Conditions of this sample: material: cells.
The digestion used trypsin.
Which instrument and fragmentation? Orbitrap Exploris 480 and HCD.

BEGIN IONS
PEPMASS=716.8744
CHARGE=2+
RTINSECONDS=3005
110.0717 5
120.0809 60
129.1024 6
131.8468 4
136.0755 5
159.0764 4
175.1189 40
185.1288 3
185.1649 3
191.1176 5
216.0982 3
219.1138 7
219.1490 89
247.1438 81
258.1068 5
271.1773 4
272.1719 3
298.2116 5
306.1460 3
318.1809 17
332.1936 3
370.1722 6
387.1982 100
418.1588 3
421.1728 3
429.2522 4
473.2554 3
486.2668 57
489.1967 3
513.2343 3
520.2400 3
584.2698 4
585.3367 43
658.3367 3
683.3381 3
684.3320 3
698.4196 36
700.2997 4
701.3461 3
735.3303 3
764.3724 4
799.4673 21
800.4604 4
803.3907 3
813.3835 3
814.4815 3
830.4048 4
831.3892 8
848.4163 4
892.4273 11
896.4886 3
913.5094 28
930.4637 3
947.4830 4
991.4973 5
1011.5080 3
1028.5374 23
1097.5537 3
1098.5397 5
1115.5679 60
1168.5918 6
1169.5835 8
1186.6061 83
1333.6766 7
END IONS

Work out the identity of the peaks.
175.1189 (y1 +R); 387.1982 (y3 +PD); 486.2668 (y4 +V); 585.3367 (y5 +V); 698.4196 (y6 +L); 799.4673 (y7 +T); 913.5094 (y8 +N); 1028.5374 (y9 +D); 1115.5679 (y10 +S); 1186.6061 (y11 +A); 1333.6766 (y12 +F); 247.1438 (b2 +VF); 318.1809 (b3 +A); 520.2400 (b5 +SD); 735.3303 (b7 +NT); 848.4163 (b8 +L); 947.4830 (b9 +V); 370.1722 (y3-NH3); 896.4886 (y8-NH3); 1011.5080 (y9-NH3); 1097.5537 (y10-H2O); 1098.5397 (y10-NH3); 1168.5918 (y11-H2O); 1169.5835 (y11-NH3); 658.3367 (y12-H2O²⁺); 830.4048 (b8-H2O); 831.3892 (b8-NH3); 930.4637 (b9-NH3); 219.1490 (a2); 159.0764 (int(AS)); 191.1176 (int(FA-CO)); 216.0982 (int(NT)); 219.1138 (int(FA)); 306.1460 (int(FAS)); 418.1588 (int(SDNT)); 421.1728 (int(FASD)); 120.0809 (immonium F)

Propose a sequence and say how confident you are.
VFASDNTLVVPDR [almost certain, 99%]

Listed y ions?
y1, y3, y4, y5, y6, y7, y8, y9, y10, y11 and y12.